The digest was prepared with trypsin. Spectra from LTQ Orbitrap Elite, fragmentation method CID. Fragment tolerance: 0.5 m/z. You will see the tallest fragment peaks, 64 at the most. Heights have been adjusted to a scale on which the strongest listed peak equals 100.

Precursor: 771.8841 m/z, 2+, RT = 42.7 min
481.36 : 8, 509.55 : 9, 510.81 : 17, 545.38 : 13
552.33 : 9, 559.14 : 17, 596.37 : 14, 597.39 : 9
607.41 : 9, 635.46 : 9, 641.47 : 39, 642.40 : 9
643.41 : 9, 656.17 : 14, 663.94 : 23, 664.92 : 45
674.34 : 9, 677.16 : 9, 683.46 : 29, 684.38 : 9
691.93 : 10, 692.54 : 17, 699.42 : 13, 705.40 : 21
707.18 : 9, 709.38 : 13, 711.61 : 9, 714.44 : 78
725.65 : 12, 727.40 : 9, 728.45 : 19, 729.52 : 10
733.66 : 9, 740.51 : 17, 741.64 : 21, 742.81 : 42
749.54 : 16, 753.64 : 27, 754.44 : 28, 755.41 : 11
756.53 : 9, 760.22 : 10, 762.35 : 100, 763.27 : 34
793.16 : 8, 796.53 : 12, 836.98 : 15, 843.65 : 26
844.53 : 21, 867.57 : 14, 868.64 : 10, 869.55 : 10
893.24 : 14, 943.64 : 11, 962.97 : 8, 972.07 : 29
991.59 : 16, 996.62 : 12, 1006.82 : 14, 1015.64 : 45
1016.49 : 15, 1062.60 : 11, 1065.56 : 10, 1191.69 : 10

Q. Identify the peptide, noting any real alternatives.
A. TLHEAFGLERGDTP
Probability: 0.99
Other candidates: none

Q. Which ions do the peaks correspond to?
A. 481.36 = b4+; 545.38 = y5+; 552.33 = b5+; 664.92 = y12++; 674.34 = y6+; 699.42 = b6+; 714.44 = b13++; 991.59 = y9+; 1062.60 = y10+; 1191.69 = y11+

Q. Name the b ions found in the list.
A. b4, b5, b6 and b13.

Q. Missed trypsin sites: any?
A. The chain stayed uncut after R10, which makes 1.